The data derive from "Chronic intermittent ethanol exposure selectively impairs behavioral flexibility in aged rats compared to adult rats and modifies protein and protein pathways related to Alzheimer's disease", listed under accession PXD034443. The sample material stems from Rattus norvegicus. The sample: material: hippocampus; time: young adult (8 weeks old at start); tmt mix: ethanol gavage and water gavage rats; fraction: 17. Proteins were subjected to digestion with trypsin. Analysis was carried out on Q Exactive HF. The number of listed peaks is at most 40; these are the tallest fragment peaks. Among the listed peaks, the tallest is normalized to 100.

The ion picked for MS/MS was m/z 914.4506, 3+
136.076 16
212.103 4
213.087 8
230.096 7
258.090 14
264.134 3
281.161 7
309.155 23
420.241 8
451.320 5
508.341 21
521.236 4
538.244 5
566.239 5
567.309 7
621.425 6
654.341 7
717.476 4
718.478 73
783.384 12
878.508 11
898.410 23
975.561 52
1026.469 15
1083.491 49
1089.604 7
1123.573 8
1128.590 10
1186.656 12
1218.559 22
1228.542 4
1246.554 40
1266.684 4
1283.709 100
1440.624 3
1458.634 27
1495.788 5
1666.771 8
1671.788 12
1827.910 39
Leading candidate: (tmtpro)-DFSEDQGYPDPPNPC(cam)PLGK(tmtpro)
Estimated probability: 99%
Formula: C109[13C]14H183N25[15N]4O39S | Calculated monoisotopic mass: 2740.3300 Da | Error: -0.0 ppm | Intensity explained: 86% | Backbone bonds with an ion: 17 of 18 | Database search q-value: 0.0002 | Measured neutral mass: 2740.330 Da
Ion assignments:
136.076 16 Imm-Y
212.103 4 internal PN
213.087 8 internal PD
230.096 7 internal PC(cam)-CO
258.090 14 internal PC(cam)
264.134 3 ?
281.161 7 ?
309.155 23 internal PPN
420.241 8 b1
451.320 5 y1
508.341 21 y2
521.236 4 internal PDPPN
538.244 5 ?
566.239 5 internal PPNPC(cam)
567.309 7 b2
621.425 6 y3
654.341 7 b3
717.476 4 ?
718.478 73 y4
783.384 12 b4
878.508 11 y5
898.410 23 b5
975.561 52 y6
1026.469 15 b6
1083.491 49 b7
1089.604 7 y7
1123.573 8 ?
1128.590 10 ?
1186.656 12 y8
1218.559 22 a8
1228.542 4 b8-H2O
1246.554 40 b8
1266.684 4 y9-NH3
1283.709 100 y9
1440.624 3 b10-H2O
1458.634 27 b10
1495.788 5 y11
1666.771 8 ?
1671.788 12 ?
1827.910 39 ?